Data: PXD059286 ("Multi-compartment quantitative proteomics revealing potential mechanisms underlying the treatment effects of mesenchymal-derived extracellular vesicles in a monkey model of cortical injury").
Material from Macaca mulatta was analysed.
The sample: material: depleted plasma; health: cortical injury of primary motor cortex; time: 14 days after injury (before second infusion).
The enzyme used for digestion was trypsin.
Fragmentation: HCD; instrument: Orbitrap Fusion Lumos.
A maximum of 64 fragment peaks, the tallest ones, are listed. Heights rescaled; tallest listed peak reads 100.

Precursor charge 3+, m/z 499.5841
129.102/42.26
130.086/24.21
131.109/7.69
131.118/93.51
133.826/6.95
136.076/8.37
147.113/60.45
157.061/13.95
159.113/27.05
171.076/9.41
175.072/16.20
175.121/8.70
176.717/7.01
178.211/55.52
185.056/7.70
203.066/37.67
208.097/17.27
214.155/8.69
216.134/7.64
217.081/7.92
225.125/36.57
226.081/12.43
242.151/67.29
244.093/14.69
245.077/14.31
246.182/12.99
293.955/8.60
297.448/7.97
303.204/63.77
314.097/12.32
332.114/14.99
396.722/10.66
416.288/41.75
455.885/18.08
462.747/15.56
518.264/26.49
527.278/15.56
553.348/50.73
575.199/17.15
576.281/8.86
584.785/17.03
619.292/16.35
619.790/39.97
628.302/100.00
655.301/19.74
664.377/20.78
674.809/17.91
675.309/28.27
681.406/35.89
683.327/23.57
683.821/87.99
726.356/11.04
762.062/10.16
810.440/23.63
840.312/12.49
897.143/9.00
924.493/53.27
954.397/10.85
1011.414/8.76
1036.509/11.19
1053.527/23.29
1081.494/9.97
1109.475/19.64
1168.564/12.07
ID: LQSDENEQHLGVK
P(correct): 99%
Modifications: none; Calculated monoisotopic mass: 1495.7267 Da; Precursor error: +2.5 ppm; Explained intensity: 65%; Protein's organism: Macaca mulatta; Observed mass: 1495.730 Da; Order not fixed by the main ion series: L1-Q2, N6-E7
Matched peaks: 129.102 [y1-H2O], 130.086 [y1-NH3], 147.113 [y1], 175.072 [int(SD-CO)], 185.056 [int(SD-H2O)], 203.066 [int(SD)], 214.155 [a2], 217.081 [int(DE-CO)], 225.125 [b2-NH3], 226.081 [int(EN-H2O)], 242.151 [b2], 244.093 [int(EN)], 245.077 [int(DE)], 246.182 [y2], 303.204 [y3], 396.722 [y7-H2O 2+], 416.288 [y4], 462.747 [y8 2+], 518.264 [y9-H2O 2+], 553.348 [y5], 584.785 [y10 2+], 619.292 [y11-H2O 2+], 619.790 [y11-NH3 2+], 628.302 [y11 2+], 664.377 [y6-NH3], 681.406 [y6], 683.327 [y12-H2O 2+], 683.821 [y12-NH3 2+], 924.493 [y8], 1036.509 [y9-NH3], 1053.527 [y9], 1168.564 [y10]